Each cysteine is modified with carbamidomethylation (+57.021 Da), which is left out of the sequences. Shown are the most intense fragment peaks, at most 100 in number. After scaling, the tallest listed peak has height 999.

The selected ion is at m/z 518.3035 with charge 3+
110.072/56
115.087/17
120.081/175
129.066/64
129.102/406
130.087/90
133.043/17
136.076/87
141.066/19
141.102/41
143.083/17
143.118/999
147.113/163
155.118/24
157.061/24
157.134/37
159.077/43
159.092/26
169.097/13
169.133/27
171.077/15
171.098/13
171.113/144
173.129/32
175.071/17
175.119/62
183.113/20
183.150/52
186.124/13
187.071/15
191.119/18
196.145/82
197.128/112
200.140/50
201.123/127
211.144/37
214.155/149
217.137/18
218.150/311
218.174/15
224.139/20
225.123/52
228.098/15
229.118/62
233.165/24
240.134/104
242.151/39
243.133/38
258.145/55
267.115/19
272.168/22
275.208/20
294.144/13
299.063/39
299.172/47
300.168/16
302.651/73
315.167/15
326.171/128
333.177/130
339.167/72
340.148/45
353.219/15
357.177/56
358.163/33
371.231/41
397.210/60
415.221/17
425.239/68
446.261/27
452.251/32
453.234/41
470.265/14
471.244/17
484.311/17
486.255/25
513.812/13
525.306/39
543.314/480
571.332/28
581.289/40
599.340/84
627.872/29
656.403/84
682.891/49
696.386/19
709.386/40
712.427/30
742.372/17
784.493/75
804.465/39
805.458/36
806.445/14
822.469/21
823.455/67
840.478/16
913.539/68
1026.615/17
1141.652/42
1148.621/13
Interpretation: GIQIDIEKIPIDAK
How sure: very high, 99%
Not ruled out: n/a
Formula: C70H121N17O22; Error: +0.9 ppm; Bond coverage: 12 of 13; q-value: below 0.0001; From protein: Expressed conserved protein (EmuJ_000573000, A0A068Y567); Location: 778-791; Observed mass: 1551.889 Da; Order not shown by the fragments: G1-I2
Annotated peaks: 129.102 y1-H2O | 130.087 y1-NH3 | 143.118 a2 | 147.113 y1 | 159.077 int(DA-CO) | 171.113 b2 | 183.150 int(IP-CO) | 187.071 int(DA) | 200.140 y2-H2O | 201.123 y2-NH3 | 211.144 int(IP) | 214.155 int(IQ-CO) | 218.150 y2 | 225.123 int(IE-H2O) | 229.118 int(ID) | 240.134 int(EK-H2O) | 242.151 int(IQ) | 243.133 int(IE) | 258.145 int(EK) | 299.172 b3 | 315.167 y3-H2O | 326.171 int(PID) | 333.177 y3 | 340.148 int(DIE-H2O) | 353.219 int(IEK-H2O) | 357.177 int(QID) | 358.163 int(DIE) | 371.231 int(IEK) | 397.210 int(PIDA) | 446.261 y4 | 470.265 int(IQID) | 471.244 int(IDIE) | 484.311 int(IEKI) | 486.255 int(DIEK) | 513.812 y9^2 | 525.306 y5-H2O | 543.314 y5 | 571.332 y10^2 | 627.872 y11^2 | 656.403 y6 | 682.891 y12-H2O^2 | 784.493 y7 | 913.539 y8 | 1026.615 y9 | 1141.652 y10

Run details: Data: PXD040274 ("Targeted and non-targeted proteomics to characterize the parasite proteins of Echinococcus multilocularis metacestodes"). The material is from Echinococcus multilocularis. The sample: material: metacestode vesicle tissue; method: nanoLC C18, Q Exactive, data-dependent label-free. Peptides were produced with trypsin as the protease. Fragmentation method: HCD.